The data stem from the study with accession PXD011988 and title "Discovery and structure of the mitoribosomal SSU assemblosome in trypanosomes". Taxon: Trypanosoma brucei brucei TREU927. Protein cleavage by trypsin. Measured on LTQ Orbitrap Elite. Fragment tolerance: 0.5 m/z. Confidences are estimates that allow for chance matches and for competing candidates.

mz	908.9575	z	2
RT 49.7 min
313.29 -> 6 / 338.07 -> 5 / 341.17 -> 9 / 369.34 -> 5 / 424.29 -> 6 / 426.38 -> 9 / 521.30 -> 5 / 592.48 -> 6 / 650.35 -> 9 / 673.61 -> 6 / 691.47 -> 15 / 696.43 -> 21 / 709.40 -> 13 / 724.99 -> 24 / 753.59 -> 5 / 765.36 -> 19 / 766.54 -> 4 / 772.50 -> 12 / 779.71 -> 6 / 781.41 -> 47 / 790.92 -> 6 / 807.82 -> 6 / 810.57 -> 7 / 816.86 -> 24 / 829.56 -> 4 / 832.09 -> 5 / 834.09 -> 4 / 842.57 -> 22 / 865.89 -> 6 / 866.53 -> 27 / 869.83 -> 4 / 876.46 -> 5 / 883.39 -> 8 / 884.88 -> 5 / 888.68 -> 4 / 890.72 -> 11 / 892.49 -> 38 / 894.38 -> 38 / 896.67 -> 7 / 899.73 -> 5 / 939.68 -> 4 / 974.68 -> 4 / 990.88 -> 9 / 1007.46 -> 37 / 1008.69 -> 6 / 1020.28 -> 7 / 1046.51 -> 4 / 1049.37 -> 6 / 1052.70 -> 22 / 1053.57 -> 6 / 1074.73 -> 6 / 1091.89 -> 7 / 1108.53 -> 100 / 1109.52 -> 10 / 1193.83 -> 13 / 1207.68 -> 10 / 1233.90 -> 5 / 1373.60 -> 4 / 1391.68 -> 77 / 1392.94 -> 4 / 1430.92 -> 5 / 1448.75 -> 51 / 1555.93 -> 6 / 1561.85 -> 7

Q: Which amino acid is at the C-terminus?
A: That is arginine (R).

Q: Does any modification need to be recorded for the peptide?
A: No, none.

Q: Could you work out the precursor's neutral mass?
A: 1815.900 Da, where the mass equals 2 times (m/z − 1.00728).

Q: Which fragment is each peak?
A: 1108.53 y9 | 1391.68 y12 | 1448.75 y13 | 781.41 y14(2+) | 894.38 y7 | 1007.46 y8 | 724.99 y13(2+) | 816.86 y15(2+) | 1052.70 b11 | 696.43 y12(2+) | 765.36 y6 | 691.47 b8-18 | 709.40 b8 | 772.50 y14-18(2+) | 1207.68 y10 | 1109.52 y9 iso1 | 426.38 b5 | 341.17 a4 | 650.35 y5 | 810.57 b9 | 1561.85 y14 | 1555.93 b15 | 592.48 b7-18 | 1053.57 b11 iso1 | 521.30 y4 | 369.34 b4 | 876.46 y7-18 | 766.54 y6 iso1 | 1373.60 y12-18

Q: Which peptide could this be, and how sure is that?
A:
- ALALGPSVTIEDEMQSR, probability 99%

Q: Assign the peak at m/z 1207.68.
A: The peak at m/z 1207.68 is the ion y10, which here means the last 10 residues (VTIEDEMQSR), charge 1+.

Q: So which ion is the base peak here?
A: The peak at m/z 1108.53 is y9: the last 9 residues (TIEDEMQSR), charge 1+.

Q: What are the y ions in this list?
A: y4, y5, y6, y7, y8, y9, y10, y12, y13, y14 and y15.

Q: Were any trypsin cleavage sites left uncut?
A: None present.